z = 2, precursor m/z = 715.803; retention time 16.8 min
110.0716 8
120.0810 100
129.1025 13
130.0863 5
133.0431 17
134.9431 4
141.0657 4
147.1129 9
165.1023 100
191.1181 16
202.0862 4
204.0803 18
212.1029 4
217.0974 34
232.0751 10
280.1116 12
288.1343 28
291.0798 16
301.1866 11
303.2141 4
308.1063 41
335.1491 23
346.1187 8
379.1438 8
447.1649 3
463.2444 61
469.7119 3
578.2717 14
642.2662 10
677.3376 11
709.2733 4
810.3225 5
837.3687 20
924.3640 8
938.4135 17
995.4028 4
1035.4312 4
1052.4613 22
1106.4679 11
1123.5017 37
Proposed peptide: FC(cam)ANTC(cam)VDC(cam)RK
Estimated confidence: almost certain
Modifications: carbamidomethylation on C2, carbamidomethylation on C6 and carbamidomethylation on C9; Molecular formula: C56H91N19O19S3; Theoretical neutral mass: 1429.5901 Da; Matched intensity: 63%; Bond coverage: 10 of 10; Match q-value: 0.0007; Measured neutral mass: 1429.591 Da
Labelled peaks:
147.11: y1
303.21: y2
463.24: y3
578.27: y4
677.34: y5
837.37: y6
938.41: y7
469.71: y7++
1052.46: y8
1123.50: y9
642.27: y10++
308.11: b2
379.14: b3
129.10: y1-H2O
130.09: y1-NH3
1035.43: y8-NH3
1106.47: y9-NH3
280.11: a2
204.08: internal C(cam)A-CO
232.08: internal C(cam)A
346.12: internal C(cam)AN
447.16: internal C(cam)ANT
120.08: F immonium
133.04: C(cam) immonium

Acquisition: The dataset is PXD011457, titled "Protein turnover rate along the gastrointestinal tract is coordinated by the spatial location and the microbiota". The biological material was derived from Mus musculus. Proteins were proteolysed with trypsin. Peptide fragmentation: HCD.